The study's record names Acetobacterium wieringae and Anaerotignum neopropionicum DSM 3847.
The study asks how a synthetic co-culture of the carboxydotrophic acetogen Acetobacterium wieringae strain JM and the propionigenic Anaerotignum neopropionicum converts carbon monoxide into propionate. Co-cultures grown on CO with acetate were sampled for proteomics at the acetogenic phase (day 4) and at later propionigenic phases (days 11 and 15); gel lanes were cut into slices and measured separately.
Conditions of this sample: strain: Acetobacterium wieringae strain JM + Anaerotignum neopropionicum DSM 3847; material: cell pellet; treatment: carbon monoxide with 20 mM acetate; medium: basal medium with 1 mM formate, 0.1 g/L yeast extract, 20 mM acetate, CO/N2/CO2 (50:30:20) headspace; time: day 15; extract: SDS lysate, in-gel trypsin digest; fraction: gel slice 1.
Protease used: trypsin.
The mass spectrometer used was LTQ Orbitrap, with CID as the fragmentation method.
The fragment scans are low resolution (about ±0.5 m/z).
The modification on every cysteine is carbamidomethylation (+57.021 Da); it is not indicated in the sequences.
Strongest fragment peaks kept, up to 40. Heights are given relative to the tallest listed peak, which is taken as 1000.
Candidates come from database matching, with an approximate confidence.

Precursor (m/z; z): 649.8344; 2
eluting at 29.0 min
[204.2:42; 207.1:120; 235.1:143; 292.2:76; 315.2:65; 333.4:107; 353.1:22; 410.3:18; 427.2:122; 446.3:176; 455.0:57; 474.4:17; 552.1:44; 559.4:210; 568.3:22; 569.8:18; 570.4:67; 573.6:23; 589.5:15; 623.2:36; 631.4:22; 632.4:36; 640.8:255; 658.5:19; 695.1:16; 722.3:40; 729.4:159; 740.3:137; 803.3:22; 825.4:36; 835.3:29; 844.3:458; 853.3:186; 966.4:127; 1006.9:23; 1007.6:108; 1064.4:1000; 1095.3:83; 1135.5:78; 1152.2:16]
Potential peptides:
1. YAGYDAVIIEGK: secure, 99%
Chemical formula: C60H91N13O19
Calculated monoisotopic mass: 1297.6554 Da
Error: -0.9 ppm
Bond coverage: 9 of 11
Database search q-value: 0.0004
Protein match: Aldehyde ferredoxin oxidoreductase family protein (FXB42_01365, A0A5D0WVH4)
Observed mass: 1297.654 Da
Fragment matches:
204.2	y2
207.1	a2
235.1	b2
292.2	b3
315.2	y3-H2O
333.4	y3
427.2	a4
446.3	y4
455.0	b4
552.1	b5-H2O
559.4	y5
568.3	y11++
570.4	b5
623.2	b6-H2O
640.8	precursor-H2O++
722.3	b7-H2O
729.4	y7
740.3	b7
825.4	a8
835.3	b8-H2O
844.3	y8
853.3	b8
966.4	b9
1007.6	y9
1064.4	y10
1095.3	b10
1135.5	y11